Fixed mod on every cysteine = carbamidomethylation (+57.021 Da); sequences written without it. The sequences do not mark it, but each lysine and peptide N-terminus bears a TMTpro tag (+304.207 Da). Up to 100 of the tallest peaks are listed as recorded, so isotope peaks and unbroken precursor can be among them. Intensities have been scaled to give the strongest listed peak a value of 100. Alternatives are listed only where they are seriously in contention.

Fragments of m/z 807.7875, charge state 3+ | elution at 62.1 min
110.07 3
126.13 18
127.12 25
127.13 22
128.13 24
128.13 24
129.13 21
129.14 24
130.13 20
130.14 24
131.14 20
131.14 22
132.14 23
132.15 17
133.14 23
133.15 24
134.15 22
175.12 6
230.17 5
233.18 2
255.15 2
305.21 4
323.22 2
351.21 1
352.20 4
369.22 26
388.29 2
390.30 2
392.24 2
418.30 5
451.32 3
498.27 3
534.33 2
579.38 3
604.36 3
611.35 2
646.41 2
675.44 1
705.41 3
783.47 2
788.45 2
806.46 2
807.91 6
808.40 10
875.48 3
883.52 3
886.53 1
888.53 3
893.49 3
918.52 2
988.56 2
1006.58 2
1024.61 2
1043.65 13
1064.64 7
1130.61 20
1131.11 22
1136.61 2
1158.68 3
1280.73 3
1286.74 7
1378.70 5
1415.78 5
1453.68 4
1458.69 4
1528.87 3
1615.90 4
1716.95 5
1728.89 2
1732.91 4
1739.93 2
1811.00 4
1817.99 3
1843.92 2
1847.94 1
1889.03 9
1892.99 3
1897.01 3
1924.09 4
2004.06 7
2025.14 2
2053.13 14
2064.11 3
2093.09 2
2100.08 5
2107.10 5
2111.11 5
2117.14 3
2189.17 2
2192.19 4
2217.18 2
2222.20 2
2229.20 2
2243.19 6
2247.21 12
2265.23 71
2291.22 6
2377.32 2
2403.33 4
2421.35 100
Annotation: 2421.35 = precursor | 369.22 = y3 | 127.12 = reporter | 128.13 = reporter | 133.15 = reporter | 128.13 = reporter | 130.14 = reporter | 129.14 = reporter | 133.14 = reporter | 132.14 = reporter | 127.13 = reporter | 131.14 = reporter | 134.15 = reporter | 129.13 = reporter | 131.14 = reporter | 130.13 = reporter | 126.13 = reporter | 132.15 = reporter | 2053.13 = b13 | 1043.65 = y6 | 1889.03 = y14 | 1286.74 = y8 | 2004.06 = y15 | 175.12 = y1 | 1378.70 = b10 | 1415.78 = y9 | 418.30 = b1 | 1716.95 = y12 | 305.21 = whole tag | 352.20 = y3-NH3 | 1811.00 = b11 | 1924.09 = b12 | 1615.90 = y11 | 705.41 = b4 | 1817.99 = y13 | 875.48 = b6-H2O | 893.49 = b6 | 498.27 = y4 | 604.36 = b3 | 1528.87 = y10 | 1158.68 = y7 | 1006.58 = b7 | 611.35 = y5 | 390.30 = a1 | 788.45 = b5-H2O | 2025.14 = a13 | 988.56 = b7-H2O | 255.15 = y2-NH3 | 675.44 = int. KIE | 351.21 = y3-H2O
Best candidate: LN(deam)ATTSLEQDKIEPPR
Match probability: 98%
Alternatives: -
Modifications: deamidation on N2; Formula: C93[13C]14H179N23[15N]4O35; Theoretical neutral mass: 2420.3408 Da; Precursor error: -0.1 ppm; Share of listed intensity explained: 70%; Cleavages seen: 14 of 15; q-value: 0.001; Organism: Rattus norvegicus; Neutral mass: 2420.341 Da; Order not fixed by the main ion series: none

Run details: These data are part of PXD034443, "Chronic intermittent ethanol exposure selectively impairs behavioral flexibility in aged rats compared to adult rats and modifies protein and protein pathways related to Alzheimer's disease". Material from Rattus norvegicus was analysed. Experimental condition: material: hippocampus; time: young adult (8 weeks old at start); tmt mix: ethanol gavage and water gavage rats; fraction: 21. Protein cleavage by trypsin. Instrument of acquisition: Q Exactive HF.